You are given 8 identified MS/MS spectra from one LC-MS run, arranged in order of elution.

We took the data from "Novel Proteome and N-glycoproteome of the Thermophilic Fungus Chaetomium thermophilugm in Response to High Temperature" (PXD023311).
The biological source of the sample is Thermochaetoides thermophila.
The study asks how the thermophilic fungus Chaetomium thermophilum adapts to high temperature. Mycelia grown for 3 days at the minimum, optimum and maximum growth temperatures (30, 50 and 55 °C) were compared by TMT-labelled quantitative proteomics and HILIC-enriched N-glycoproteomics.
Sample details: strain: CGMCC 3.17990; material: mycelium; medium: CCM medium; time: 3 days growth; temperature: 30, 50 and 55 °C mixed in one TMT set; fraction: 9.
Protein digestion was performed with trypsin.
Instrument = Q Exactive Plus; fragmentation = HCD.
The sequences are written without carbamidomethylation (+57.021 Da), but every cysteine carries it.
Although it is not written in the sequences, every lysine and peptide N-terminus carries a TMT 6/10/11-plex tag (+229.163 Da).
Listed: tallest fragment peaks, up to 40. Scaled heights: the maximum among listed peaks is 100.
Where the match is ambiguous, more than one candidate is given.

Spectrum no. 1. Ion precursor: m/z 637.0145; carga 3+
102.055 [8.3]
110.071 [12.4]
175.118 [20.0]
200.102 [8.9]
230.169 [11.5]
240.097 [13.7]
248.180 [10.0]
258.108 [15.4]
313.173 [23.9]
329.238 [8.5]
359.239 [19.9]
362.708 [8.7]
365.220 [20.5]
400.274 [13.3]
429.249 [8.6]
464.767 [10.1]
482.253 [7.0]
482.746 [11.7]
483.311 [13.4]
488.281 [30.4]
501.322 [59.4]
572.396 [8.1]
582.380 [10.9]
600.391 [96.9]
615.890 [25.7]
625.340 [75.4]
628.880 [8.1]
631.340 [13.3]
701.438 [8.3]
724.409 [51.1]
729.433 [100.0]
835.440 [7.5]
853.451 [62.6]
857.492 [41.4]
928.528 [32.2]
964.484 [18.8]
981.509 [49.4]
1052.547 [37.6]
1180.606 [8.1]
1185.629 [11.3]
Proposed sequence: VATVEQAQEVHEAIR, 99%
Mass error: -2.7 ppm
Order taken from the database: A13-I14
Peaks accounted for: y1 (175.12); y3 (359.24); y4 (488.28); y5 (625.34); y5^2+ (313.17); y6 (724.41); y6^2+ (362.71); y7 (853.45); y8 (981.51); y9 (1052.55); y10 (1180.61); b1 (329.24); b2 (400.27); b3 (501.32); b4 (600.39); b5 (729.43); b6 (857.49); b7 (928.53); b9 (1185.63); y7-H2O (835.44); y8-NH3 (964.48); y8-H2O^2+ (482.25); y8-NH3^2+ (482.75); b3-H2O (483.31); b4-H2O (582.38); a4 (572.40); a5 (701.44); precursor-NH3^3+ (631.34); int(QA) (200.10); int(EQ-H2O) (240.10); int(EQ) (258.11); Imm-E (102.06); Imm-H (110.07); whole tag (230.17)

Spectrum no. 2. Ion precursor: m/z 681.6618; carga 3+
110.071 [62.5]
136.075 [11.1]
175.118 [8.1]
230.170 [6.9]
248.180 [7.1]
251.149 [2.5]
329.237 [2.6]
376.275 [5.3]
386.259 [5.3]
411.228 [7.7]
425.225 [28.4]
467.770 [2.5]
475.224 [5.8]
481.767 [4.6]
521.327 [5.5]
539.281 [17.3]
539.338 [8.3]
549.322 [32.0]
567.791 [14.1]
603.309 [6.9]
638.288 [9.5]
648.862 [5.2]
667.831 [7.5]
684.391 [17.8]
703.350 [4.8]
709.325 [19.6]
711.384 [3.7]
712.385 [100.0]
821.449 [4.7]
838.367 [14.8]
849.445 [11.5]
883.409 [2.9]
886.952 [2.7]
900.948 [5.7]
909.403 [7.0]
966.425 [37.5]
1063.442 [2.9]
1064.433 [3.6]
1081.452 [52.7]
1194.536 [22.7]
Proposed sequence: VGYYHLDGAEAYGNER, 99%
Mass error: -3.0 ppm
Order taken from the database: G13-E15
Peaks accounted for: y1 (175.12); y4 (475.22); y5 (638.29); y6 (709.33); y7 (838.37); y8 (909.40); y9 (966.43); y10 (1081.45); y11 (1194.54); b1 (329.24); b2 (386.26); b3 (549.32); b4 (712.39); b5 (849.45); b5^2+ (425.23); b6^2+ (481.77); b7^2+ (539.28); b8^2+ (567.79); b9^2+ (603.31); b10^2+ (667.83); b11^2+ (703.35); y10-H2O (1063.44); y10-NH3 (1064.43); a3 (521.33); a4 (684.39); a5 (821.45); int(HL) (251.15); Imm-H (110.07); Imm-Y (136.08); whole tag (230.17)

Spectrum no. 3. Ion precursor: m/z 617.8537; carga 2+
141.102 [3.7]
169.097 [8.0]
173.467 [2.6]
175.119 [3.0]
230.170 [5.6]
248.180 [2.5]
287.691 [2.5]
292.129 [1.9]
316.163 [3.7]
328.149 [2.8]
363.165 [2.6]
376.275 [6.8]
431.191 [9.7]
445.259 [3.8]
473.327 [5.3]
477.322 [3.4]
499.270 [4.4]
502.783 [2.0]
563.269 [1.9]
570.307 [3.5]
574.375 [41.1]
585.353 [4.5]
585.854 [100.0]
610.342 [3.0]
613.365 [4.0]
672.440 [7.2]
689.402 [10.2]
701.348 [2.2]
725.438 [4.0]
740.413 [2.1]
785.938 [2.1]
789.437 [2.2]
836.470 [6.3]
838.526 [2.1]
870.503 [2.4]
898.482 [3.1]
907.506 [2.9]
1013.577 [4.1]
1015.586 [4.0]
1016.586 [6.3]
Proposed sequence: AM[Oxidation]DLILTGR, 90%
Mass error: -2.1 ppm
Order taken from the database: A1-D3, L6-G8
Peaks accounted for: y1 (175.12); y6 (672.44); b3 (563.27); b5 (789.44); y3-NH3 (316.16); y8-CH4SO (870.50); b3-CH4SO (499.27); b5-CH4SO (725.44); b6-CH4SO (838.53); precursor-CH4SO^2+ (585.85); whole tag (230.17)

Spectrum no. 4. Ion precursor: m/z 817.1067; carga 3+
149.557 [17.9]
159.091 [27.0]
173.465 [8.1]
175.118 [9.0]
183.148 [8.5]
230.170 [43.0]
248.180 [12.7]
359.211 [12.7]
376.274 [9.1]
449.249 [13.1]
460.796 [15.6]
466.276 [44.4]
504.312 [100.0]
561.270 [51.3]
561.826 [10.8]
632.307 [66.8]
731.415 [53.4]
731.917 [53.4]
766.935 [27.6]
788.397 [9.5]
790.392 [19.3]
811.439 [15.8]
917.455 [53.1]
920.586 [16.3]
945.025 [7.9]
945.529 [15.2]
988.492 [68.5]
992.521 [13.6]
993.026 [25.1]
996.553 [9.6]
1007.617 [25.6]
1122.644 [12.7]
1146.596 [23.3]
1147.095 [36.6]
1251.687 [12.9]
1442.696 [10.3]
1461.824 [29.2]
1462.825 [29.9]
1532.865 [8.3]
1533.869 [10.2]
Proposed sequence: ESDAWVAPIEDSPKPPPR, 99%
Mass error: -2.9 ppm
Order taken from the database: S2-D3, W5-V6, P8-I9, P13-K14
Peaks accounted for: y1 (175.12); y4 (466.28); y6 (920.59); y6^2+ (460.80); y7 (1007.62); y7^2+ (504.31); y8 (1122.64); y8^2+ (561.83); y9 (1251.69); y11 (1461.82); y11^2+ (731.42); y12 (1532.87); y12^2+ (766.94); y15^2+ (945.03); b1 (359.21); b3 (561.27); b4 (632.31); b6 (917.46); b7 (988.49); b11 (1442.70); b14^2+ (992.52); y4-NH3 (449.25); precursor-NH3^3+ (811.44); Imm-W (159.09); whole tag (230.17); y11^2+ 13C (731.92); y15^2+ 13C (945.53); b14^2+ 13C (993.03); y11 13C (1462.83); y12 13C (1533.87)

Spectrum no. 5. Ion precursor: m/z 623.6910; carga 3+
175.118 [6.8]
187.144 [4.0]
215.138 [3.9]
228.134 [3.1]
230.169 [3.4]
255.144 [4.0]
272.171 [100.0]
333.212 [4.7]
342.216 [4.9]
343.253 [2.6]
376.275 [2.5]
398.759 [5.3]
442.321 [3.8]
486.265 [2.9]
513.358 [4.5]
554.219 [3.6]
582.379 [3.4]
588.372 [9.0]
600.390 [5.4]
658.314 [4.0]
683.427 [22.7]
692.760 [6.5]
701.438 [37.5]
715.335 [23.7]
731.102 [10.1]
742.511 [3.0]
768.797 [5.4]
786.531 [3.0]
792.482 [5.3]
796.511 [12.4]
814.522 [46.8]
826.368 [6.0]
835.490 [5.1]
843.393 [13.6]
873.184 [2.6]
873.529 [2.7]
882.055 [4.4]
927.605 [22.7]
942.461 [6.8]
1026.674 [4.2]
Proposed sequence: IVASTLLVQGGDVDPR, 99%
Mass error: -3.1 ppm
Order taken from the database: G11-D12, V13-D14
Peaks accounted for: y1 (175.12); y2 (272.17); y4 (486.27); y6 (658.31); y7 (715.34); y8 (843.39); y9 (942.46); b1 (343.25); b2 (442.32); b3 (513.36); b4 (600.39); b5 (701.44); b6 (814.52); b7 (927.61); b8 (1026.67); y2-NH3 (255.14); y8-NH3 (826.37); b4-H2O (582.38); b5-H2O (683.43); b6-H2O (796.51); a6 (786.53); int(TL-CO) (187.14); int(TL) (215.14); int(VQ) (228.13); whole tag (230.17)

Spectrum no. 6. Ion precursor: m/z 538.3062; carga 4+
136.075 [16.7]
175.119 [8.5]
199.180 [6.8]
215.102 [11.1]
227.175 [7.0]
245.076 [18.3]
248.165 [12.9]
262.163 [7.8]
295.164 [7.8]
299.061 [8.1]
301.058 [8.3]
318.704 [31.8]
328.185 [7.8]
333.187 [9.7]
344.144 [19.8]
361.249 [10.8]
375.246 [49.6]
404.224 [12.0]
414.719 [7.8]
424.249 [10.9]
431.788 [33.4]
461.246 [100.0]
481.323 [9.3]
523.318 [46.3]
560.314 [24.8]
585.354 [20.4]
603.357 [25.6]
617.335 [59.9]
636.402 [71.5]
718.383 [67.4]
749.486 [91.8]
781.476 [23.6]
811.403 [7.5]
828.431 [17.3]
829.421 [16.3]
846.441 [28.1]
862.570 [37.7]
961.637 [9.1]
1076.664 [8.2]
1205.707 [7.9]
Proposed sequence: HGVLLIVDEVQTGVGATGR, 99%
Mass error: -4.7 ppm
Order taken from the database: H1-G2, T17-G18
Peaks accounted for: y1 (175.12); y3 (333.19); y4 (404.22); y5 (461.25); y6 (560.31); y7 (617.34); y8 (718.38); y9 (846.44); b2 (424.25); b3 (523.32); b3^2+ (262.16); b4 (636.40); b4^2+ (318.70); b5 (749.49); b5^2+ (375.25); b6 (862.57); b6^2+ (431.79); b7 (961.64); b7^2+ (481.32); b8 (1076.66); b9 (1205.71); b9^2+ (603.36); y9-H2O (828.43); y9-NH3 (829.42); y9-H2O^2+ (414.72); int(LL-CO) (199.18); int(VD) (215.10); int(LL) (227.18); int(DE) (245.08); int(IVD) (328.19); int(VDE) (344.14)

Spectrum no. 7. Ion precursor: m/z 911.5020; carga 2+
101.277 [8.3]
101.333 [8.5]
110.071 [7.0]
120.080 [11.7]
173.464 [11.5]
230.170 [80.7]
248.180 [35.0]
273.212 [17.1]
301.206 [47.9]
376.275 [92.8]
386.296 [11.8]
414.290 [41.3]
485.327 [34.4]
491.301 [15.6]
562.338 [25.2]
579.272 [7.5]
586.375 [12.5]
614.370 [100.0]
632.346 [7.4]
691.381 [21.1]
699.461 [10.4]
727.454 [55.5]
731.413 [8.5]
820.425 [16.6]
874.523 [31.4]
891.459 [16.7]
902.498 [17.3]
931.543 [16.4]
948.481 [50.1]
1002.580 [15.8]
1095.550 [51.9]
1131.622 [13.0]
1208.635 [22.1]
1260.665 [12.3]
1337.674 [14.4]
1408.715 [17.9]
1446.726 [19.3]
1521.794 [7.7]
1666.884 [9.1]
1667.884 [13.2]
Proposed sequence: ALAEIFGAEEADK, 99%
Mass error: -1.7 ppm
Order taken from the database: none
Peaks accounted for: y1 (376.28); y2 (491.30); y3 (562.34); y4 (691.38); y5 (820.43); y6 (891.46); y7 (948.48); y8 (1095.55); y9 (1208.64); y10 (1337.67); y11 (1408.72); y12 (1521.79); b1 (301.21); b2 (414.29); b3 (485.33); b4 (614.37); b5 (727.45); b6 (874.52); b7 (931.54); b8 (1002.58); b9 (1131.62); b10 (1260.67); b12 (1446.73); a1 (273.21); a2 (386.30); a4 (586.38); a5 (699.46); precursor-H2O^2+ (902.50); Imm-F (120.08); whole tag (230.17)

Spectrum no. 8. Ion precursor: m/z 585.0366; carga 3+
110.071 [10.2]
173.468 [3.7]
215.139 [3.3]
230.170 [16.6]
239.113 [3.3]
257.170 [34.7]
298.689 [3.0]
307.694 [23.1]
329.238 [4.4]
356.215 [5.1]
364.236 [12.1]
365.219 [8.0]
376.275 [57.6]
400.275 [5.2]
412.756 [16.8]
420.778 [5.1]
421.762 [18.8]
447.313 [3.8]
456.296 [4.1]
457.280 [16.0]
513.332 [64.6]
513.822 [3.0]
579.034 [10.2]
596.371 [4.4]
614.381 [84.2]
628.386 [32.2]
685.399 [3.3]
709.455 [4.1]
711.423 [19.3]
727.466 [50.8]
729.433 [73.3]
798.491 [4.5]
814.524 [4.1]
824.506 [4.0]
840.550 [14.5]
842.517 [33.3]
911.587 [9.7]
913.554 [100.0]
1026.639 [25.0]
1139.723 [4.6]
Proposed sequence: VALDTLAILTHK, 99%
Mass error: -2.0 ppm
Order taken from the database: L3-D4
Peaks accounted for: y1 (376.28); y2 (513.33); y2^2+ (257.17); y3 (614.38); y3^2+ (307.69); y4 (727.47); y4^2+ (364.24); y5 (840.55); y5^2+ (420.78); y6 (911.59); y6^2+ (456.30); b1 (329.24); b2 (400.28); b4 (628.39); b5 (729.43); b6 (842.52); b7 (913.55); b8 (1026.64); b9 (1139.72); y3-H2O (596.37); y3-H2O^2+ (298.69); y4-H2O (709.46); b5-H2O (711.42); b6-H2O (824.51); a6 (814.52); precursor-H2O^3+ (579.03); int(TL) (215.14); int(TH) (239.11); Imm-H (110.07); whole tag (230.17)